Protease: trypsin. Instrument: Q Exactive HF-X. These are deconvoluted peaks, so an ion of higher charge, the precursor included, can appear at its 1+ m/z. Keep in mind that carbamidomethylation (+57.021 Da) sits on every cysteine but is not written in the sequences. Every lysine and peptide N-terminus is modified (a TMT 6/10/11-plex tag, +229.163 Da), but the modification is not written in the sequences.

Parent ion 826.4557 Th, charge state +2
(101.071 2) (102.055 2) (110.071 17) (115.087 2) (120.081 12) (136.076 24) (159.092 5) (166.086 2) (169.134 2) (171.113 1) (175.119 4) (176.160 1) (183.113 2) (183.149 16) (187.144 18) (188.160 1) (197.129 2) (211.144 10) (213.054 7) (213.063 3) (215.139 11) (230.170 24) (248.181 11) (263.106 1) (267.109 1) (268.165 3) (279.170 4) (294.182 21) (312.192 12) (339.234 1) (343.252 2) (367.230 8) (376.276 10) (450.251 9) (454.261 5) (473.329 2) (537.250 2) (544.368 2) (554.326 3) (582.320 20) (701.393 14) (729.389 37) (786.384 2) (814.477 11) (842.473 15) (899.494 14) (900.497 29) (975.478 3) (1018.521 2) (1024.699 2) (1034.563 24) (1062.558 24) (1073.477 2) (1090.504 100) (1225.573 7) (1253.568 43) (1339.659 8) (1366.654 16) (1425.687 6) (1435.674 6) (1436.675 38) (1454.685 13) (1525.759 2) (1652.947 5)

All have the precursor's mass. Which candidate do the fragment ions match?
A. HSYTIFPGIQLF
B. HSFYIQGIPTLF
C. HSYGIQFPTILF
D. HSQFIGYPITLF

HSQFIGYPITLF, option D. Series b and y, matched ions: 4 for A, 5 for B, 5 for C and 10 for D.

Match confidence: 0.99
Interpreted peaks:
- 101.071: Imm-Q
- 110.071: Imm-H
- 120.081: Imm-F
- 136.076: Imm-Y
- 166.086: y1
- 230.170: tag ion
- 279.170: y2
- 294.182: internal PIT-18
- 312.192: internal PIT
- 339.234: a1
- 367.230: b1
- 450.251: b6(2+)
- 454.261: b2
- 554.326: a3
- 582.320: b3
- 701.393: a4
- 729.389: b4
- 814.477: a5
- 842.473: b5
- 899.494: b6
- 1034.563: a7
- 1062.558: b7